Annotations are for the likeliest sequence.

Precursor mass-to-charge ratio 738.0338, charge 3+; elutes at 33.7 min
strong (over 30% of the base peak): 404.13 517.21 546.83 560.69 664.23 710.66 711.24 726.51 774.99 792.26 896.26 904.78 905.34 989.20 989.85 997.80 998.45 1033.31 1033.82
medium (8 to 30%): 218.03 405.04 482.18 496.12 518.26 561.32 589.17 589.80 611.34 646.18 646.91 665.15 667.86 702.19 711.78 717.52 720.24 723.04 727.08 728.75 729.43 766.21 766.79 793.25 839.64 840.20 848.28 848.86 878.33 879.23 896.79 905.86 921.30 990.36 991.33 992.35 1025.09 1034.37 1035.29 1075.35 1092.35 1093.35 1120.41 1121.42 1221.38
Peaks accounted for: {"y2+ +AK": 218.03, "y3+ +W": 404.13, "b13++": 727.08, "b15+++ +KV": 560.69, "b16++ +E": 905.34, "b17++ +W": 998.45, "b18++ +A": 1033.82, "b17-H2O++": 989.20, "y3+ isotope": 405.04}
Likeliest peptide: TAEHHFTALPTDMKVEWAK
Conf.: about even
Could also be: LGEHNIDVLEGNEQFINAAK isolated at M+1 - less likely
Different peptides fit this precursor.
Observed mass: 2211.080 Da

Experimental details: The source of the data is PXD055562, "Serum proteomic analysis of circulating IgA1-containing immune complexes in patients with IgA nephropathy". Organism of origin: Homo sapiens. Digestion was done with trypsin. Instrument for these spectra: LTQ Orbitrap Velos. Fragment m/z values are accurate only to about 0.5.